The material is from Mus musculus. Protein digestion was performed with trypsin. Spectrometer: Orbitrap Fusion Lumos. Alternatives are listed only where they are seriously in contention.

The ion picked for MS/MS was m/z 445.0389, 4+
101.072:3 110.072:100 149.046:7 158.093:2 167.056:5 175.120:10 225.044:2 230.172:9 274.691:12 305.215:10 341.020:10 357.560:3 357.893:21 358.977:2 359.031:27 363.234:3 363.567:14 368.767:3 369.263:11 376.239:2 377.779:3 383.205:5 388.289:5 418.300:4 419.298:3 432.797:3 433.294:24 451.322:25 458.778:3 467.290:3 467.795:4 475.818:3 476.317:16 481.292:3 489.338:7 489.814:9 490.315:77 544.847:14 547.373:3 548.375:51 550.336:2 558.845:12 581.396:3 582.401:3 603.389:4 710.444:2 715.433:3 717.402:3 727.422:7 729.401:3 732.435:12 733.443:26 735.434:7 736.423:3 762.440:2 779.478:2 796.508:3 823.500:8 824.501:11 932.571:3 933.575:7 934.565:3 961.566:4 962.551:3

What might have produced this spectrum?
(tmtpro)-K(tmtpro)QNHLPK(tmtpro) [99%]

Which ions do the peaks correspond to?
110.072 → Imm-H
490.315 → b3++
548.375 → y2+
451.322 → y1+
433.294 → b2++
274.691 → y2++
558.845 → b4++
369.263 → b1++
305.215 → cleaved tag
101.072 → Imm-Q
550.336 → b4-NH3++

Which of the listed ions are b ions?
b1, b2, b3 and b4.

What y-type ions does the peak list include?
y1 and y2.

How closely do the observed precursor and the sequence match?
Computed m/z 445.0371, giving +4.1 ppm error.